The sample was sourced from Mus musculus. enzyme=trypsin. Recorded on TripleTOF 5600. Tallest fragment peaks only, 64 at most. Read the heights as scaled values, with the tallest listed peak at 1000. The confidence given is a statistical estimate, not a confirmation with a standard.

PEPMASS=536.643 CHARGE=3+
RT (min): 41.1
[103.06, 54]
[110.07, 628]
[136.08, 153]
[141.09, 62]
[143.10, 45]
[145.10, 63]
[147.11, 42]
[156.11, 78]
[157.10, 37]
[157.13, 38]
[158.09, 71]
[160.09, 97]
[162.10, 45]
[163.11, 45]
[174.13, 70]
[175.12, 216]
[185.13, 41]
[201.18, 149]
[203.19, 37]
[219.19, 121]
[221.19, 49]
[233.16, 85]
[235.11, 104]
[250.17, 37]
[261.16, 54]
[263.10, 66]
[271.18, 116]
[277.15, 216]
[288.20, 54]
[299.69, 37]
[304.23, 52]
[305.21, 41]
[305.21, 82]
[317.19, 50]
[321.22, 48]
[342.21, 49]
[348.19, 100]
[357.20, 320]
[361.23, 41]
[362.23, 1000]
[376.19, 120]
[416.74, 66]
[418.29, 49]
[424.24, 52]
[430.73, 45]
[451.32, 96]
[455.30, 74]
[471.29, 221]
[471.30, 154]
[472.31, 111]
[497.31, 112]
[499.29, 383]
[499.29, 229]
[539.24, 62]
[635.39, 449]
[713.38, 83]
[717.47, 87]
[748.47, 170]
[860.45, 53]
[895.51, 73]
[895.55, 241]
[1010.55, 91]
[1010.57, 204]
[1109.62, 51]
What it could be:
- [+304.2054]-GHVDFIYLALR: 0.99
PTMs: an iTRAQ 8-plex tag on the N-terminus; Calculated monoisotopic mass: 1606.9138 Da; Intensity explained: 66%; Cleavages seen: 8 of 10; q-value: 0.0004; From protein: Evolutionarily conserved signaling intermediate in Toll pathway, mitochondrial (Ecsit, Q9QZH6); Species: Mus musculus; Order not shown by the fragments: Y7-A9
Ion assignments: 110.07 is Imm-H, 136.08 is Imm-Y, 157.13 is internal LA-CO, 158.09 is y1-NH3, 175.12 is y1, 185.13 is internal LA, 233.16 is internal FI-CO, 235.11 is internal DF-CO, 261.16 is internal FI, 263.10 is internal DF, 271.18 is y2-NH3, 277.15 is internal IY, 288.20 is y2, 299.69 is b3^2, 342.21 is y3-NH3, 348.19 is b4-H2O^2, 357.20 is b4^2, 362.23 is b1, 376.19 is internal DFI, 430.73 is b5^2, 455.30 is y4-NH3, 471.30 is a2, 499.29 is b2, 539.24 is internal DFIY, 635.39 is y5, 713.38 is b4, 748.47 is y6, 860.45 is b5, 895.55 is y7, 1010.57 is y8, 1109.62 is y9